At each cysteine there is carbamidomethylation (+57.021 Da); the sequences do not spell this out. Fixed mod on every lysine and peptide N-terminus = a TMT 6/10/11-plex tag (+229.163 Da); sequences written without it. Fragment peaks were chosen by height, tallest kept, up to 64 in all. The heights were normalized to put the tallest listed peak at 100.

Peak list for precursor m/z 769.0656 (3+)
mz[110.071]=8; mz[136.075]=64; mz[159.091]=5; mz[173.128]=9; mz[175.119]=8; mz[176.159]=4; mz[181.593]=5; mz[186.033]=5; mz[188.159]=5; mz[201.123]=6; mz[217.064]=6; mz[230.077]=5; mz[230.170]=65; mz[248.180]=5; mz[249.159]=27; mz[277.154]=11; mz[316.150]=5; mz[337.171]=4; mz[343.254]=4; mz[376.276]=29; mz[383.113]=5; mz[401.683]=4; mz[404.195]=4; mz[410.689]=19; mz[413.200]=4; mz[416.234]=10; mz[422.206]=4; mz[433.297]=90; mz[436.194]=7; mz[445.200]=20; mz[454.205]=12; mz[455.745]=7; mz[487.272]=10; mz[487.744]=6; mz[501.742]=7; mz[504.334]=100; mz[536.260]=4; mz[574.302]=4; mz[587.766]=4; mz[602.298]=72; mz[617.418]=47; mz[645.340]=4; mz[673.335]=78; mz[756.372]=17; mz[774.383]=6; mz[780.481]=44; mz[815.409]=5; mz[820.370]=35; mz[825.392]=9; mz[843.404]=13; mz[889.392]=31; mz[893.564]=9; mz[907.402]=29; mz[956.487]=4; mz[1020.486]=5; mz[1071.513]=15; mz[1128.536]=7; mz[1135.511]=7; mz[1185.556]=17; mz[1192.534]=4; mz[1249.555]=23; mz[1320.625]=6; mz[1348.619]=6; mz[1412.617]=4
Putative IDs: {"GEADAM(+15.99)SLDGGYIYIAGK": "tentative", "GEADAM(+15.99)SLDGGYLYIAGK": "tentative"}
These differ only by I and L, which have the same mass.
Ion assignments (top candidate): y1 at 376.28 | y2 at 433.30 | y3 at 504.33 | y4 at 617.42 | y5 at 780.48 | y6 at 893.56 | b2 at 416.23 | b3 at 487.27 | b4 at 602.30 | b5 at 673.34 | b6 at 820.37 | b7 at 907.40 | b8 at 1020.49 | b9 at 1135.51 | b10 at 1192.53 | b11 at 1249.56 | b12 at 1412.62 | b6-64 at 756.37 | b7-64 at 843.40 | b7-18 at 889.39 | b8-64 at 956.49 | b9-64 at 1071.51 | b10-64 at 1128.54 | b11-64 at 1185.56 | b12-64 at 1348.62 | a4 at 574.30 | a5 at 645.34 | internal SL-28 at 173.13 | internal SL at 201.12 | internal DGG at 230.08 | internal YI-28 at 249.16 | internal YI at 277.15 | internal SLD at 316.15 | immonium Y at 136.08 | tag ion at 230.17

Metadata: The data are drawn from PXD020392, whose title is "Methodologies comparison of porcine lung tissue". The origin of the sample is Sus scrofa domesticus. The sample: material: lung tissue; tmt mix: control and hydrogen sulfide inhalation lung samples; fraction: fraction 4. The sample was digested using trypsin. Measured on Orbitrap Fusion Lumos (HCD).